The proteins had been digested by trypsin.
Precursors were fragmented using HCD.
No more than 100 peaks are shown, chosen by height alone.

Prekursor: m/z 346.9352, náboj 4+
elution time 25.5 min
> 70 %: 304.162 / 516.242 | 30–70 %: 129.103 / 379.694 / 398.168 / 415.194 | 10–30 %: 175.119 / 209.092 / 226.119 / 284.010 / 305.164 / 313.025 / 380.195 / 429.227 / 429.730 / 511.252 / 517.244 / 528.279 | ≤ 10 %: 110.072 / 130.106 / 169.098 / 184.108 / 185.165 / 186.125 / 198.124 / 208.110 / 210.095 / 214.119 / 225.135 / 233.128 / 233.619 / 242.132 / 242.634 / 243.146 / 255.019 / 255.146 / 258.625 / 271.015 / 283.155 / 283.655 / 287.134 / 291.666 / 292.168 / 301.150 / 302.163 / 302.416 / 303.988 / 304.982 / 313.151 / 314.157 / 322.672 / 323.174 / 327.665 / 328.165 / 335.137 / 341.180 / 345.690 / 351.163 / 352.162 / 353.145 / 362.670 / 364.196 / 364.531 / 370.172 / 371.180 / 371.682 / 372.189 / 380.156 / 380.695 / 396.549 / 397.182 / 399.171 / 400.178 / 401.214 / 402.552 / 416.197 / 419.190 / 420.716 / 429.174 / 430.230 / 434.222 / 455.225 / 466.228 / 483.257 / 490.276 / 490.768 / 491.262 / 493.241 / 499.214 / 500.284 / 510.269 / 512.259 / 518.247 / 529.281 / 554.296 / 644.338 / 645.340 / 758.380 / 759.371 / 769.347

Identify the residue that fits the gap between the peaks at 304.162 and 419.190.
The step is 115.028; aspartate (D) has residue mass 115.027 and matches it.

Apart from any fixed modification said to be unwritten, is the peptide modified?
Nope.

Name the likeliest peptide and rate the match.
{"KGDNLVNKPDER": "99%"}

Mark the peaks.
y_4 516.242, y_2 304.162, b_4-NH3 398.168, b_4 415.194, y_6++ 379.694, y_4 M+1 517.244, b_5 528.279, b_5-NH3 511.252, y_7++ 429.227, y_7++ M+1 429.730, y_6++ M+1 380.195, y_2 M+1 305.164, y_1 175.119, int. NK 243.146, y_6-NH3++ 371.180, y_5 644.338, y_5++ 322.672, b_3 301.150, b_4-NH3 M+1 399.171, b_4 M+1 416.197, int. NKPD 455.225, b_5 M+1 529.281, a_5 500.284, y_4 M+2 518.247, y_6 758.380, y_4-NH3 499.214, y_4++ 258.625, b_5-NH3 M+1 512.259, y_5 M+1 645.340, int. VN 214.119, b_4-NH3 M+2 400.178, b_2-NH3 169.098, y_3 419.190, b_4-H2O 397.182, y_7++ M+2 430.230, y_6++ M+2 380.695, y_5++ M+1 323.174, y_6-NH3++ M+1 371.682, b_5-H2O 510.269, y_2-NH3 287.134, y_7-NH3++ 420.716, int. KPD 341.180, b_2 186.125

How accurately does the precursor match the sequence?
The expected m/z is 346.9349, making the error +0.8 ppm.

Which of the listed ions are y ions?
y1, y2, y3, y4, y5, y6 and y7.